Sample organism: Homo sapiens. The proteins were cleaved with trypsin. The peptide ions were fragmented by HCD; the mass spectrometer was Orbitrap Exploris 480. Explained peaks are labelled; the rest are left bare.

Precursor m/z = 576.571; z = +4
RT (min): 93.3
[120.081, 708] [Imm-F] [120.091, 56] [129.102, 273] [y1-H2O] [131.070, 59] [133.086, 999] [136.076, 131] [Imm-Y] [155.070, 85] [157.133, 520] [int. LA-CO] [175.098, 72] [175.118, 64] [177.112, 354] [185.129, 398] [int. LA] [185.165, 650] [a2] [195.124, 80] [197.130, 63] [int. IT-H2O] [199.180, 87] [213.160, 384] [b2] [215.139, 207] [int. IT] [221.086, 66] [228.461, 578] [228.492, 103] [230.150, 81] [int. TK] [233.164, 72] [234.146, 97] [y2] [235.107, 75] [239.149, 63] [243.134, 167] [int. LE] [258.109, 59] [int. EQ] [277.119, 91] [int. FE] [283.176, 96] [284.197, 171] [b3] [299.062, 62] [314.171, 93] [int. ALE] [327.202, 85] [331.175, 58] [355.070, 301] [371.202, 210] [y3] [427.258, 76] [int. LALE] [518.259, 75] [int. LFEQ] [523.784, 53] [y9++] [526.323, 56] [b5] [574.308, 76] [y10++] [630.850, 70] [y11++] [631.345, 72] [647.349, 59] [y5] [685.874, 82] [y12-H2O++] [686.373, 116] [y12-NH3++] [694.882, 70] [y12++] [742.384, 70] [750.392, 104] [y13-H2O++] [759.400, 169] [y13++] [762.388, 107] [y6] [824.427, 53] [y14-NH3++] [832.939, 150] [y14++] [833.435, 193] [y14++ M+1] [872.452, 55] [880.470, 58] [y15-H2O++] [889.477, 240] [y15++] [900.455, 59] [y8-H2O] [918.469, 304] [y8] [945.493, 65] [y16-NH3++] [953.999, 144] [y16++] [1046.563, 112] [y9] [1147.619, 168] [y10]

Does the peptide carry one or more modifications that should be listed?
Negative.

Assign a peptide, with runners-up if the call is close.
VLALELFEQITKGVDYIHSK (prob. 0.99)

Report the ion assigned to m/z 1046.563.
Peak at m/z 1046.563, assigned y9: the last 9 residues (KGVDYIHSK), charge 1+.